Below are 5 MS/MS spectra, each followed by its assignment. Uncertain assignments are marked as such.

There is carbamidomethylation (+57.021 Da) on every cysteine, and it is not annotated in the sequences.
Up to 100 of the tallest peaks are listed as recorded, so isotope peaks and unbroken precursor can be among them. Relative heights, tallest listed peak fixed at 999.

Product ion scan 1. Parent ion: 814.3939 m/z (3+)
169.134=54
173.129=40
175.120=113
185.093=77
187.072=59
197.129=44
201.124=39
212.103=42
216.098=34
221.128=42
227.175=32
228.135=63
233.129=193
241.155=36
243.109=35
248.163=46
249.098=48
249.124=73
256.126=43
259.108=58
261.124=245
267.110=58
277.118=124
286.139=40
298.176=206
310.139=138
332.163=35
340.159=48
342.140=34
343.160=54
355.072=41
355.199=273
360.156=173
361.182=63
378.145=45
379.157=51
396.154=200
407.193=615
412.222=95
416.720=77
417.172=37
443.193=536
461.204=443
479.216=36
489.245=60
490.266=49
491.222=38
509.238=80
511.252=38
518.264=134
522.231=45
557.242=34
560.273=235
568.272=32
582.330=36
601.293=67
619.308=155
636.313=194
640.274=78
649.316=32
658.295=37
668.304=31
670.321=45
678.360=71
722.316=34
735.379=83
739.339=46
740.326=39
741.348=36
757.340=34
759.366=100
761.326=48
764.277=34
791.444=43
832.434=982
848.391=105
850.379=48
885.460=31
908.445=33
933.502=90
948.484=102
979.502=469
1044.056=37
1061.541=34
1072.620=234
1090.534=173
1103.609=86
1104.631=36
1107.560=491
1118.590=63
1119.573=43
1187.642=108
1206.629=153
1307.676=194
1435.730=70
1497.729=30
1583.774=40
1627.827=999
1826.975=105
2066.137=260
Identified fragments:
175.120 → y(1) +R
361.182 → y(3) +GE
489.245 → y(4) +Q
636.313 → y(5) +F
735.379 → y(6) +V
832.434 → y(7) +P
416.720 → y(7)^2
979.502 → y(8) +F
1107.560 → y(9) +Q
1206.629 → y(10) +V
1307.676 → y(11) +T
1435.730 → y(12) +Q
277.118 → b(2) +[+27.9949]-TF
479.216 → b(4) +TT
649.316 → b(6) +VA
1090.534 → y(9)-NH3
259.108 → b(2)-H2O
360.156 → b(3)-H2O
461.204 → b(4)-H2O
560.273 → b(5)-H2O
249.124 → a(2)
286.139 → internal VAD
Rank 1: [+27.9949]-TFTTVADNQQTVQFPVFQGER - 0.85; alternatively T[+27.9949]FTTVADNQQTVQFPVFQGER - 0.05
Too few site-determining ions to place the modification firmly.
Precursor mass error: -2.5 ppm | Species: Sordaria macrospora | Residues the ladder does not order: T1-F2, V5-A6, D7-Q9, G19-E20

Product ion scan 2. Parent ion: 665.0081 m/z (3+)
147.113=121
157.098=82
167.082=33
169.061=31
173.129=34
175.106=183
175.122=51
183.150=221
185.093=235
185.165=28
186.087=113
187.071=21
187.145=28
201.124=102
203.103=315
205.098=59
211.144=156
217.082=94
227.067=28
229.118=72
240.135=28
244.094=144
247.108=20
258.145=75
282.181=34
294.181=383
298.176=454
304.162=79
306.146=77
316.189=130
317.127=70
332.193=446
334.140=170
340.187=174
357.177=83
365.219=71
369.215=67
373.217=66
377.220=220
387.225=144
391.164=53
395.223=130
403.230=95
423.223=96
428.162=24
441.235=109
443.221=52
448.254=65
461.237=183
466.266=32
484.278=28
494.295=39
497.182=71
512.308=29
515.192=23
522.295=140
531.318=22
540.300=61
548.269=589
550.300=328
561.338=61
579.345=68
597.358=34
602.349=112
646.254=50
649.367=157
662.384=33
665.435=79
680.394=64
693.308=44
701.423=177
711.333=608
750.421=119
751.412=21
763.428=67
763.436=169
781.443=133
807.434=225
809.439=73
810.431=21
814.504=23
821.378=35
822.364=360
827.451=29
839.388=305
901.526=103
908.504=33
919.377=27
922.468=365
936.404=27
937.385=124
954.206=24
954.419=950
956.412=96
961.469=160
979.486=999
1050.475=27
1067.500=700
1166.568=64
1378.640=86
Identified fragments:
147.113 → y(1) +K
332.193 → y(3) +GQ
461.237 → y(4) +E
548.269 → y(5) +S
711.333 → y(6) +Y
839.388 → y(7) +Q
954.419 → y(8) +D
1067.500 → y(9) +I
1166.568 → y(10) +V
203.103 → b(2) +TT
316.189 → b(3) +L
387.225 → b(4) +A
484.278 → b(5) +P
597.358 → b(6) +L
827.451 → b(8) +TT[+27.9949]
258.145 → y(2)-NH3
443.221 → y(4)-H2O
821.378 → y(7)-H2O
822.364 → y(7)-NH3
936.404 → y(8)-H2O
937.385 → y(8)-NH3
1050.475 → y(9)-NH3
1378.640 → y(12)-H2O
185.093 → b(2)-H2O
298.176 → b(3)-H2O
369.215 → b(4)-H2O
466.266 → b(5)-H2O
579.345 → b(6)-H2O
680.394 → b(7)-H2O
809.439 → b(8)-H2O
908.504 → b(9)-H2O
175.106 → a(2)
169.061 → internal EG-H2O
183.150 → internal PL-CO
186.087 → internal GQ
187.071 → internal EG
201.124 → internal T[+27.9949]V-CO
211.144 → internal PL
217.082 → internal SE
229.118 → internal T[+27.9949]V
244.094 → internal DQ
282.181 → internal LAP
357.177 → internal IDQ
441.235 → internal PLTT[+27.9949]
540.300 → internal PLTT[+27.9949]V
Rank 1: TTLAPLTT[+27.9949]VIDQYSEGQK - 0.80; alternatively TTLAPLT[+27.9949]TVIDQYSEGQK - 0.10
Too few site-determining ions to place the modification firmly.
Species: Sordaria macrospora

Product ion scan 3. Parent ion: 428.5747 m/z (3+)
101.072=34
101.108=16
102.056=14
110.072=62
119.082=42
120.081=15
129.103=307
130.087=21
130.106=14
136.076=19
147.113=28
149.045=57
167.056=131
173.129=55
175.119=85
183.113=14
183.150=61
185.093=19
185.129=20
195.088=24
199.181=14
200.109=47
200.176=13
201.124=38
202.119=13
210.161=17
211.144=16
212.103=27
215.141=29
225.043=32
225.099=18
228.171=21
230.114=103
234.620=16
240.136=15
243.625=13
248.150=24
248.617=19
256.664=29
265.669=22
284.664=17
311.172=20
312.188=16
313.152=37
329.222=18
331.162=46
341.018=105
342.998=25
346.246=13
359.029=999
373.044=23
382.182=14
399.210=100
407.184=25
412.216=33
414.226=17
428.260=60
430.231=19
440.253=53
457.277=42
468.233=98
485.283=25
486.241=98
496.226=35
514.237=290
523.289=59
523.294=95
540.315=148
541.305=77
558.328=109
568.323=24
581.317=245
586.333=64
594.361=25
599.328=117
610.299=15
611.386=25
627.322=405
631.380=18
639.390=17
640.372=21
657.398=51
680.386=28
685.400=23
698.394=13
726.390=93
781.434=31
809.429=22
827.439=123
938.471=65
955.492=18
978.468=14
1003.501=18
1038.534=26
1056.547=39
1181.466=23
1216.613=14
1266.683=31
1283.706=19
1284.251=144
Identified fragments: no assignments
Rank 1: unassigned

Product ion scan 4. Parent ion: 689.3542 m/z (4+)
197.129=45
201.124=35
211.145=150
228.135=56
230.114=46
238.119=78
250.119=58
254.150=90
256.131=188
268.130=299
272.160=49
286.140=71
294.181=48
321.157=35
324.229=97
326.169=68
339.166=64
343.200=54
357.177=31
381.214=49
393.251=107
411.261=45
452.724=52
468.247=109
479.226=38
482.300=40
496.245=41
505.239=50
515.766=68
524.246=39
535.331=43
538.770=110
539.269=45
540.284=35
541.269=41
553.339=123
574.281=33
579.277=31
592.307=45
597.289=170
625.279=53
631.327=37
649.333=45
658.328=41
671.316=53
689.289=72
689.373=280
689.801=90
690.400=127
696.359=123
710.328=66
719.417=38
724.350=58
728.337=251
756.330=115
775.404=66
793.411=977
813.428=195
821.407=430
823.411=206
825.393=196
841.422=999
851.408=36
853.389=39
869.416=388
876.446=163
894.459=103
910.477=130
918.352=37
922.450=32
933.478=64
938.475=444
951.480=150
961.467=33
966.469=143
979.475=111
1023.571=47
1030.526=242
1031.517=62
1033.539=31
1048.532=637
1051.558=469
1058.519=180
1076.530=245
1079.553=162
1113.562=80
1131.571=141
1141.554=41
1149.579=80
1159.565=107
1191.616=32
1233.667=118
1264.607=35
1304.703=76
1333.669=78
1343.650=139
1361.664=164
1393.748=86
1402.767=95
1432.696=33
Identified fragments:
294.181 → y(2) +FK
381.214 → y(3) +S
468.247 → y(4) +S
597.289 → y(5) +E
696.359 → y(6) +V
793.411 → y(7) +P
894.459 → y(8) +T
951.480 → y(9) +G
1048.532 → y(10) +P
1149.579 → y(11) +T
1264.607 → y(12) +S[+27.9949]
1361.664 → y(13) +P
1432.696 → y(14) +A
524.246 → b(5)
671.316 → b(6) +F
728.337 → b(7) +G
841.422 → b(8) +L
938.475 → b(9) +P
1051.558 → b(10) +I
1393.748 → b(14)
579.277 → y(5)-H2O
775.404 → y(7)-H2O
876.446 → y(8)-H2O
933.478 → y(9)-H2O
1030.526 → y(10)-H2O
515.766 → y(10)-H2O^2
1131.571 → y(11)-H2O
1343.650 → y(13)-H2O
710.328 → b(7)-H2O
823.411 → b(8)-H2O
1033.539 → b(10)-H2O
1233.667 → b(12)-H2O
1304.703 → b(13)-H2O
813.428 → a(8)
910.477 → a(9)
1023.571 → a(10)
197.129 → internal PV
201.124 → internal LS
211.145 → internal LP
230.114 → internal SAA
238.119 → internal TPG-H2O
254.150 → internal LSA-H2O
256.131 → internal TPG
272.160 → internal LSA
324.229 → internal LPI
326.169 → internal PVE
343.200 → internal LSAA
357.177 → internal TPGT
411.261 → internal PILS
482.300 → internal PILSA
553.339 → internal PILSAA
Rank 1: LGHSEFGLPILSAAPS[+27.9949]TPGTPVESSFK - 0.75; alternatively LGHSEFGLPILSAAPST[+27.9949]PGTPVESSFK - 0.05; alternatively LGHSEFGLPILSAAPSTPGT[+27.9949]PVESSFK - 0.05
Too few site-determining ions to place the modification firmly.
Species: Sordaria macrospora

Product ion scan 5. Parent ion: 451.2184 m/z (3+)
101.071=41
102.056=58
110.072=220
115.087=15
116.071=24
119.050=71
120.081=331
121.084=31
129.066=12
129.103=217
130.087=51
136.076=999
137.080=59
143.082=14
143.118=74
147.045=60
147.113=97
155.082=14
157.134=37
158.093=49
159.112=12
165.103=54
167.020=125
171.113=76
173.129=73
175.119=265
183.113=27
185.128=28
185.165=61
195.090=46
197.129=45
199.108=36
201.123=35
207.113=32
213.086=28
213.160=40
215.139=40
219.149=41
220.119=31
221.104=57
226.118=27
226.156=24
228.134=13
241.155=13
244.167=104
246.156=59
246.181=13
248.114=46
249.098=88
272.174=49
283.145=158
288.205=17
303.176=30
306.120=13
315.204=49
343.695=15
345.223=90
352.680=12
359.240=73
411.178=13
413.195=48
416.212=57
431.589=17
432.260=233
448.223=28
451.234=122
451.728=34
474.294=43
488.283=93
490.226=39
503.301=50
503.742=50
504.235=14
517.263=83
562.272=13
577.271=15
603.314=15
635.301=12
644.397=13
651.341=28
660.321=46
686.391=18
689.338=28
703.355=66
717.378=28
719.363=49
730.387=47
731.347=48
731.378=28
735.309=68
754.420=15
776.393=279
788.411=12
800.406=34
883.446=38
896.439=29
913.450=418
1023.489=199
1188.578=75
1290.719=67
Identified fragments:
175.119 → y(1) +R
288.205 → y(2) +L
345.223 → y(3) +G
432.260 → y(4) +S
503.301 → y(5) +A
719.363 → y(7) +S[+27.9949]T
776.393 → y(8) +G
913.450 → y(9) +H
1188.578 → y(11) +FQ
158.093 → y(1)-NH3
896.439 → y(9)-NH3
448.223 → y(9)-H2O^2
1023.489 → y(10)-H2O
283.145 → a(2)
143.118 → internal GL-CO
171.113 → internal GL
413.195 → internal FQH
101.071 → immonium Q
110.072 → immonium H
120.081 → immonium F
136.076 → immonium Y
121.084 → immonium F 13C
137.080 → immonium Y 13C
Rank 1: YFQHGS[+27.9949]TASGLR - 0.60; alternatively YFQHGST[+27.9949]ASGLR - 0.30
Too few site-determining ions to place the modification firmly.
Species: Sordaria macrospora

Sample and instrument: Sample source (organism): Sordaria macrospora. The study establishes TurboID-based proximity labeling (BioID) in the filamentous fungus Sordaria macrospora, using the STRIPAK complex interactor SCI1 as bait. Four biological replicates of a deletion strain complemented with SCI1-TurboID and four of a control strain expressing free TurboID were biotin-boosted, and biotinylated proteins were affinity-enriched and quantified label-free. The sample: material: mycelium; medium: Sordaria Westergaard's medium with 50 nM biotin and 40 mg/L arginine; time: 4 days growth; treatment: biotin boost 10 µM, 30 min; extract: biotin affinity purification (Strep-Tactin). The protease used was trypsin. Data acquired on Q Exactive HF. These are deconvoluted peaks, so an ion of higher charge, the precursor included, can appear at its 1+ m/z.